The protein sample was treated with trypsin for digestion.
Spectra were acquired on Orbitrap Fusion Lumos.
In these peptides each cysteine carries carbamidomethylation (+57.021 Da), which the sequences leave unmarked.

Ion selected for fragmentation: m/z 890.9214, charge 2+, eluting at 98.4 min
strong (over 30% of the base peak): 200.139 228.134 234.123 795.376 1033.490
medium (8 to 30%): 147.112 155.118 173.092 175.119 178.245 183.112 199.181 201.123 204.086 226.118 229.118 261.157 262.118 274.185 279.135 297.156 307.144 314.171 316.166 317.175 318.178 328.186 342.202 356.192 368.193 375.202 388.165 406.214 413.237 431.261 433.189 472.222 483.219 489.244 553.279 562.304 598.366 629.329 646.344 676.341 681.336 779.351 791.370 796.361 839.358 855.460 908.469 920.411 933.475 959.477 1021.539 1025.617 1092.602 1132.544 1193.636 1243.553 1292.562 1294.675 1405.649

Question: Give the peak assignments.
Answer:
147.112,y1 +K
261.157,y2 +N
318.178,y3 +G
431.261,y4 +L
562.304,y5 +M
676.341,y7 +GG
791.370,y8 +N(deam)
920.411,y9 +E
1033.490,y10 +I
1132.544,y11 +V
262.118,b2 +NF
375.202,b3 +L
489.244,b4 +N
472.222,b4-17
234.123,a2
342.202,VIE internal
388.165,LNC internal

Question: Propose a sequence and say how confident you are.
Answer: NFLNCVIEN(deam)GGMLGNK (almost certain, 99%)

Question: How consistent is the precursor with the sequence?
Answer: m/z calculated: 890.9215. Resulting error: -0.1 ppm.

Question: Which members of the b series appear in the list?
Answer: b2, b3 and b4.

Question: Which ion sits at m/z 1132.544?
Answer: At m/z 1132.544: y11, corresponding to the last 11 residues (VIENGGMLGNK), charge 1+.

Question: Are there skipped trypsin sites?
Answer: Count: 0.